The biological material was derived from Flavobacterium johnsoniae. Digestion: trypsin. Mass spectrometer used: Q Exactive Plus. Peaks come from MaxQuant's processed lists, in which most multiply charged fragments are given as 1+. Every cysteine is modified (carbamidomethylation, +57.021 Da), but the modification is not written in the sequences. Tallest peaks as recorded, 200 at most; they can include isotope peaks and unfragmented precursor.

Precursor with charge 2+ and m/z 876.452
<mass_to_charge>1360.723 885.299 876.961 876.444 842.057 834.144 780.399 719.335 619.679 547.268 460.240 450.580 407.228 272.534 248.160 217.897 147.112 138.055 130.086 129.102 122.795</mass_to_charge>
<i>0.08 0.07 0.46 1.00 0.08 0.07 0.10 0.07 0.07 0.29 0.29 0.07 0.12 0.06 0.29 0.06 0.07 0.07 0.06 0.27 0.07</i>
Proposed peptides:
1. KTGNTFSGLWISPDTK 90%
Modifications: none; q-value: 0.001; Source protein: Uncharacterized protein (SAMN05444388_11390, A0A1M5UBV6); Position in protein: 98-113; Observed mass: 1750.889 Da
Annotated peaks: 129.102 (y(1)-H2O) | 130.086 (y(1)-NH3) | 147.112 (y(1)) | 248.160 (y(2)) | 460.240 (y(4)) | 547.268 (y(5)) | 719.335 (b(7)-NH3)